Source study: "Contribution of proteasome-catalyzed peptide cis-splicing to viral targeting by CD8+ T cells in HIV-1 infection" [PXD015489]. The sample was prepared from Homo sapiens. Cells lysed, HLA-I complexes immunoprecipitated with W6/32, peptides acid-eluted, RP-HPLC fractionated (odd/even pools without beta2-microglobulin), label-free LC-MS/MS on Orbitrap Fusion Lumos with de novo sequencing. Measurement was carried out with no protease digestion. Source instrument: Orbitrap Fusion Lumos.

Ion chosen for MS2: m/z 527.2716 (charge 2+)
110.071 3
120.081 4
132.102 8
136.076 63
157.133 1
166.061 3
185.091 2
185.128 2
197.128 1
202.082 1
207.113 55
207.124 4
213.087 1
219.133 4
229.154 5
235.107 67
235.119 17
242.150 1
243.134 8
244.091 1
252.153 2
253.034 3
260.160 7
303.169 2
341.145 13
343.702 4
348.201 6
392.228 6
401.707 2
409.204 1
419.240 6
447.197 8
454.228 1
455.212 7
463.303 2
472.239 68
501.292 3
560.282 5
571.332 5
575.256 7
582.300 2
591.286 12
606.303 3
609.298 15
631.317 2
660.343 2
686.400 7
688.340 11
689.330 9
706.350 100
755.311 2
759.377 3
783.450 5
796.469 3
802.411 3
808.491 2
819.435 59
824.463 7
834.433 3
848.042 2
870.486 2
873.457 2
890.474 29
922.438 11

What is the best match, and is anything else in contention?
YAIPHPDQL
Confidence: high
Also possible: none close

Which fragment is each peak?
m/z 132.102: y1
m/z 260.160: y2
m/z 472.239: y4
m/z 609.298: y5
m/z 706.350: y6
m/z 819.435: y7
m/z 890.474: y8
m/z 235.107: b2
m/z 582.300: b5
m/z 922.438: b8
m/z 242.150: y2-H2O
m/z 243.134: y2-NH3
m/z 454.228: y4-H2O
m/z 455.212: y4-NH3
m/z 591.286: y5-H2O
m/z 688.340: y6-H2O
m/z 689.330: y6-NH3
m/z 802.411: y7-NH3
m/z 401.707: y7-NH3++
m/z 207.113: a2
m/z 157.133: int(AI-CO)
m/z 185.091: int(PD-CO)
m/z 185.128: int(AI)
m/z 207.124: int(PH-CO)
m/z 213.087: int(PD)
m/z 235.119: int(PH)
m/z 244.091: int(DQ)
m/z 341.145: int(PDQ)
m/z 348.201: int(IPH)
m/z 419.240: int(AIPH)
m/z 447.197: int(PHPD)
m/z 575.256: int(PHPDQ)
m/z 110.071: Imm-H
m/z 136.076: Imm-Y

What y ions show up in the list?
y1, y2, y4, y5, y6, y7 and y8.